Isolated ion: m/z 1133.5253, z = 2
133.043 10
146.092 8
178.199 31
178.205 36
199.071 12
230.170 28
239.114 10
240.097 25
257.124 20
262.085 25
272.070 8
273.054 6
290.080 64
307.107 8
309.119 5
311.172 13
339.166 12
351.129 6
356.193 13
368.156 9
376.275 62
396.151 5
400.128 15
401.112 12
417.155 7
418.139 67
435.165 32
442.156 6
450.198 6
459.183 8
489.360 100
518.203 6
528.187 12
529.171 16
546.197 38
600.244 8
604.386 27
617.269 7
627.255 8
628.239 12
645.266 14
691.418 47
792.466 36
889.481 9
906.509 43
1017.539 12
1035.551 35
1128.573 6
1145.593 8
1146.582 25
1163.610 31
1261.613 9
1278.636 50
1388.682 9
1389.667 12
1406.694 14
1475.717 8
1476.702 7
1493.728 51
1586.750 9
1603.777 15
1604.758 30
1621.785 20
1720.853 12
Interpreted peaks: 376.275 y1, 489.360 y2, 604.386 y3, 691.418 y4, 792.466 y5, 906.509 y6, 1035.551 y7, 1163.610 y8, 1278.636 y9, 1406.694 y10, 1493.728 y11, 1621.785 y12, 1720.853 y13, 290.080 b2, 418.139 b3, 546.197 b4, 645.266 b5, 889.481 y6-NH3, 1017.539 y7-H2O, 1145.593 y8-H2O, 1146.582 y8-NH3, 1261.613 y9-NH3, 1388.682 y10-H2O, 1389.667 y10-NH3, 1475.717 y11-H2O, 1476.702 y11-NH3, 1603.777 y12-H2O, 1604.758 y12-NH3, 272.070 b2-H2O, 400.128 b3-H2O, 401.112 b3-NH3, 528.187 b4-H2O, 529.171 b4-NH3, 627.255 b5-H2O, 628.239 b5-NH3, 133.043 a1, 262.085 a2, 518.203 a4, 617.269 a5, 257.124 internal QQ, 356.193 internal QQV, 459.183 internal QSQD, 230.170 whole tag
Likeliest peptide: C(cam)EQQVQSQDQENTSDLK(tmt)
Confidence: 0.99
Modified residues: carbamidomethylation on C1 and a TMT 6/10/11-plex tag on K17 | Calculated mass: 2265.0382 Da | Explained intensity: 80% | Bonds covered: 15 of 16 | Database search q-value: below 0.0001

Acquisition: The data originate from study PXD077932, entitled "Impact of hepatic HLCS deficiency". Origin (species): Mus musculus. Digestion was done with trypsin. The instrument was Orbitrap Fusion Lumos, and the fragmentation method was HCD.